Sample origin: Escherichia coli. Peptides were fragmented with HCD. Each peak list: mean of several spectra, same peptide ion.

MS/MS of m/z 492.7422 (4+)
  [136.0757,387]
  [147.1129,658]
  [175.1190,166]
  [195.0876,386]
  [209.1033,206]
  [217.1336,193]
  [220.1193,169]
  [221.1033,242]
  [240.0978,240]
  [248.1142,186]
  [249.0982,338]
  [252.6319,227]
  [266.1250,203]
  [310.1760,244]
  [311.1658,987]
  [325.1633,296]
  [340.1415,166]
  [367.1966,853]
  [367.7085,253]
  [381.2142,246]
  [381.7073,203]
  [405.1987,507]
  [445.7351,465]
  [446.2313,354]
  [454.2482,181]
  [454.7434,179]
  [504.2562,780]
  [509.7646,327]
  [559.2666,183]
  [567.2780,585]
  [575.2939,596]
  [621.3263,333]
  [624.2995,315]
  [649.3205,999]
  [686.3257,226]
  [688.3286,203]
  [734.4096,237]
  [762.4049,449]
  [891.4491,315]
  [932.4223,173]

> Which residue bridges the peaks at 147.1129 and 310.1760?
That is a gap of 163.0631, so it matches tyrosine (Y) (residue mass 163.0633).

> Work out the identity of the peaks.
147.11 is y1 +K, 310.18 is y2 +Y, 367.20 is y3 +G, 504.26 is y4 +H, 252.63 is y4(2+), 575.29 is y5 +A, 932.42 is y8 +DNQ, 266.13 is b2 +QH, 454.74 is b7(2+), 686.33 is y6-NH3, 248.11 is b2-H2O, 249.10 is b2-NH3, 405.20 is b3-NH3, 649.32 is b5-NH3, 325.16 is b5-NH3(2+), 762.40 is b6-NH3, 381.21 is b6-H2O(2+), 381.71 is b6-NH3(2+), 891.45 is b7-NH3, 445.74 is b7-H2O(2+), 446.23 is b7-NH3(2+), 509.76 is b8-H2O(2+), 567.28 is b9-H2O(2+), 624.30 is b10-H2O(2+), 688.33 is b11-H2O(2+), 195.09 is internal-HG, 209.10 is internal-AH, 136.08 is immonium Y

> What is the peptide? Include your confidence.
QHRPFLEQDNQAHGYK 99%

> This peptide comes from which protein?
Lipoprotein 28 (nlpA, P04846), residues 88 to 103.

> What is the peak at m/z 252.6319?
Ion y4(2+) is the peak at m/z 252.6319: the last 4 residues (HGYK), charge 2+.

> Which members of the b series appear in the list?
b2 and b7.